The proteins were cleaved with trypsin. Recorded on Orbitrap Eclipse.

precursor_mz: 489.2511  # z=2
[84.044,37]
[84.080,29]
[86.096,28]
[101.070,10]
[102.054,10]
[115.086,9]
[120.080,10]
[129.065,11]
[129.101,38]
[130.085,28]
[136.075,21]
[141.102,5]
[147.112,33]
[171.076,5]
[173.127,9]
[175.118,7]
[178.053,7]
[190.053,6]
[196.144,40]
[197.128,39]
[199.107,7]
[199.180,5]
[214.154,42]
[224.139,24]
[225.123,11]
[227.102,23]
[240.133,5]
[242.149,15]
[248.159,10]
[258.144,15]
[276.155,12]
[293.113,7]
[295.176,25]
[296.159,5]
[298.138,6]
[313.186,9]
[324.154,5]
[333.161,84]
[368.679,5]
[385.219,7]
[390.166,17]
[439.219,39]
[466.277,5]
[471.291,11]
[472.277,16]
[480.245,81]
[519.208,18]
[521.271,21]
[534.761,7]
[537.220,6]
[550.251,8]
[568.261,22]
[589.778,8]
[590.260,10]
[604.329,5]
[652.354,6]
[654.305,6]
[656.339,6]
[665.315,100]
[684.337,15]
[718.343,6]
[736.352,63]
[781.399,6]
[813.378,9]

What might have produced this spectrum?
1. QLAPEYEK - 0.99

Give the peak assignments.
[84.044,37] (immonium E-18)
[84.080,29] (immonium K-17)
[86.096,28] (immonium L/I)
[101.070,10] (a1)
[102.054,10] (immonium E)
[115.086,9] (?)
[120.080,10] (?)
[129.065,11] (?)
[129.101,38] (y1-18)
[130.085,28] (y1-17)
[136.075,21] (immonium Y)
[141.102,5] (?)
[147.112,33] (y1)
[171.076,5] (?)
[173.127,9] (?)
[175.118,7] (?)
[178.053,7] (?)
[190.053,6] (?)
[196.144,40] (?)
[197.128,39] (?)
[199.107,7] (int(PE-28))
[199.180,5] (?)
[214.154,42] (a2)
[224.139,24] (b2-18)
[225.123,11] (b2-17)
[227.102,23] (int(PE))
[240.133,5] (?)
[242.149,15] (b2)
[248.159,10] (?)
[258.144,15] (y2-18)
[276.155,12] (y2)
[293.113,7] (int(EY))
[295.176,25] (b3-18)
[296.159,5] (b3-17)
[298.138,6] (int(APE))
[313.186,9] (b3)
[324.154,5] (y5-18(2+))
[333.161,84] (y5(2+))
[368.679,5] (y6(2+))
[385.219,7] (?)
[390.166,17] (int(PEY))
[439.219,39] (y3)
[466.277,5] (?)
[471.291,11] (?)
[472.277,16] (?)
[480.245,81] (parent-18(2+))
[519.208,18] (int(PEYE))
[521.271,21] (b5-18)
[534.761,7] (?)
[537.220,6] (?)
[550.251,8] (y4-18)
[568.261,22] (y4)
[589.778,8] (?)
[590.260,10] (?)
[604.329,5] (?)
[652.354,6] (?)
[654.305,6] (?)
[656.339,6] (?)
[665.315,100] (y5)
[684.337,15] (b6-18)
[718.343,6] (y6-18)
[736.352,63] (y6)
[781.399,6] (?)
[813.378,9] (b7-18)

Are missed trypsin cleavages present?
Zero.